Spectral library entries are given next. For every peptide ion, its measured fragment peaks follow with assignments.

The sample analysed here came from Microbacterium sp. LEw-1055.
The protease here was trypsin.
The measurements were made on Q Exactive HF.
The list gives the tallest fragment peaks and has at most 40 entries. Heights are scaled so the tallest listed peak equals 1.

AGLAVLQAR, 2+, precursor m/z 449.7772
BEGIN PEAKS
mz=70.066; y=0.151,
mz=72.081; y=0.393; ann=immonium V,
mz=86.097; y=1.000; ann=immonium L/I,
mz=120.080; y=0.102,
mz=171.099; y=0.142,
mz=175.119; y=0.249; ann=y1,
mz=213.543; y=0.186,
mz=242.149; y=0.331; ann=b3,
mz=487.301; y=0.126; ann=y4,
mz=586.361; y=0.084; ann=y5,
mz=657.404; y=0.121; ann=y6,
mz=732.727; y=0.087
END PEAKS
Confidence in the match: very strong

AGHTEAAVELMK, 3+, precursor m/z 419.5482
BEGIN PEAKS
mz=102.056; y=0.167; ann=immonium E,
mz=104.054; y=0.112; ann=immonium M,
mz=110.072; y=0.653; ann=immonium H,
mz=115.087; y=0.118,
mz=120.081; y=1.000,
mz=129.102; y=0.902; ann=y1-H2O,
mz=130.087; y=0.483; ann=y1-NH3,
mz=136.076; y=0.401,
mz=143.118; y=0.607,
mz=147.113; y=0.774; ann=y1,
mz=149.023; y=0.838,
mz=171.113; y=0.130,
mz=175.120; y=0.392,
mz=191.121; y=0.092,
mz=201.123; y=0.122,
mz=213.080; y=0.281,
mz=215.139; y=0.184,
mz=223.108; y=0.722,
mz=229.119; y=0.339,
mz=243.135; y=0.167,
mz=266.124; y=0.107; ann=b3,
mz=278.153; y=0.576; ann=y2,
mz=288.204; y=0.096,
mz=300.157; y=0.143; ann=internal AVE,
mz=306.987; y=0.504,
mz=342.203; y=0.151; ann=internal VEL,
mz=391.241; y=0.104; ann=y3,
mz=496.214; y=0.098; ann=b5,
mz=520.279; y=0.334; ann=y4,
mz=549.241; y=0.113; ann=b6-H2O,
mz=567.256; y=0.143; ann=b6,
mz=587.350; y=0.170,
mz=619.348; y=0.136; ann=y5,
mz=638.295; y=0.322,
mz=702.329; y=0.096,
mz=1100.373; y=0.104
END PEAKS
Confidence in the match: very strong

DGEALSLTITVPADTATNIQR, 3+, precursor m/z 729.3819
BEGIN PEAKS
mz=157.134; y=0.049; ann=internal AL-CO,
mz=169.097; y=0.227; ann=internal PA,
mz=173.056; y=0.208; ann=b2,
mz=173.128; y=0.108; ann=internal LS-CO,
mz=175.119; y=0.201; ann=y1,
mz=185.129; y=0.109; ann=internal AL,
mz=187.071; y=0.087; ann=internal GE,
mz=187.144; y=0.112; ann=internal LT-CO,
mz=197.128; y=0.097; ann=internal VP,
mz=201.087; y=0.115; ann=internal EA,
mz=201.123; y=0.050; ann=internal LS,
mz=215.139; y=0.096; ann=internal LT,
mz=258.108; y=0.105; ann=internal GEA,
mz=284.091; y=0.051; ann=b3-H2O,
mz=284.124; y=0.325; ann=internal PAD,
mz=284.160; y=0.093,
mz=298.176; y=0.158; ann=internal TVP,
mz=302.099; y=0.267; ann=b3,
mz=303.176; y=0.049; ann=y2,
mz=367.159; y=0.043,
mz=373.135; y=0.259; ann=b4,
mz=397.245; y=0.091,
mz=416.262; y=0.052; ann=y3,
mz=480.279; y=0.036,
mz=486.219; y=0.117; ann=b5,
mz=498.295; y=0.036,
mz=530.305; y=0.102; ann=y4,
mz=555.242; y=0.127; ann=b6-H2O,
mz=573.256; y=0.038; ann=b6,
mz=631.353; y=0.271; ann=y5,
mz=668.320; y=0.035; ann=b7-H2O,
mz=702.387; y=0.182; ann=y6,
mz=769.373; y=0.091; ann=b8-H2O,
mz=803.439; y=0.305; ann=y7,
mz=883.441; y=0.048,
mz=918.469; y=0.299; ann=y8,
mz=989.500; y=0.187; ann=y9,
mz=1039.527; y=0.038,
mz=1068.538; y=0.096; ann=y10-H2O,
mz=1086.553; y=1.000; ann=y10
END PEAKS
Confidence in the match: very strong

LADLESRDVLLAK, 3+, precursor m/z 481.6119
BEGIN PEAKS
mz=129.102; y=0.868; ann=y1-H2O,
mz=130.086; y=0.523; ann=y1-NH3,
mz=147.113; y=1.000; ann=y1,
mz=157.133; y=0.875; ann=a2,
mz=185.129; y=0.300; ann=b2,
mz=200.140; y=0.094; ann=y2-H2O,
mz=201.124; y=0.321; ann=y2-NH3,
mz=213.195; y=0.103,
mz=218.150; y=0.626; ann=y2,
mz=229.121; y=0.076; ann=internal DL,
mz=300.157; y=0.082; ann=b3,
mz=331.235; y=0.132; ann=y3,
mz=787.365; y=0.092,
mz=815.393; y=0.100,
mz=928.474; y=0.228,
mz=999.511; y=0.245; ann=b9,
mz=1013.555; y=0.096; ann=y9-NH3,
mz=1041.533; y=0.102,
mz=1084.590; y=0.083,
mz=1112.585; y=0.096; ann=b10
END PEAKS
Confidence in the match: very strong